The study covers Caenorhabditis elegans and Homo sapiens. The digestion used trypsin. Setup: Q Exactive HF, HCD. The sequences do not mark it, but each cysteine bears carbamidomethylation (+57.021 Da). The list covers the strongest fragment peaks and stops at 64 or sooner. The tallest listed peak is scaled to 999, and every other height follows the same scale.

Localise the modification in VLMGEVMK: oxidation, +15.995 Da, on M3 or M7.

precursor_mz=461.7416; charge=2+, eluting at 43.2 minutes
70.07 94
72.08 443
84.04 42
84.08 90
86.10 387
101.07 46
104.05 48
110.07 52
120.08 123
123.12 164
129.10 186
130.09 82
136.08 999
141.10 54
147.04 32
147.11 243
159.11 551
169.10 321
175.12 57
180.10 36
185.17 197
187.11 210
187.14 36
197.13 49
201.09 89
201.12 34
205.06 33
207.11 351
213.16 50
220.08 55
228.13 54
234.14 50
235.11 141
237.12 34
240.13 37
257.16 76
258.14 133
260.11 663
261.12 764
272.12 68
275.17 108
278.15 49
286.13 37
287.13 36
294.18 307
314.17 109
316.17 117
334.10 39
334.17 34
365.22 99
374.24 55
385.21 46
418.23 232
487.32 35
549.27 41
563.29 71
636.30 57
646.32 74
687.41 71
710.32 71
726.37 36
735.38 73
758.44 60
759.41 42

The position is M3, as in VLM[+15.9949]GEVMK. There is a fit between y2 at 278.15 and y5 at 563.29 and M3, and none between y2 at 278.15 and y5 at 563.29 and M7.

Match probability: 95%
Assignments: immonium V 72.08, immonium E-H2O 84.04, immonium K-NH3 84.08, immonium L/I 86.10, immonium M 104.05, y1-H2O 129.10, y1-NH3 130.09, y1 147.11, a2 185.17, b2 213.16, y2 278.15, y5 563.29, y6-CH4SO 646.32, y6 710.32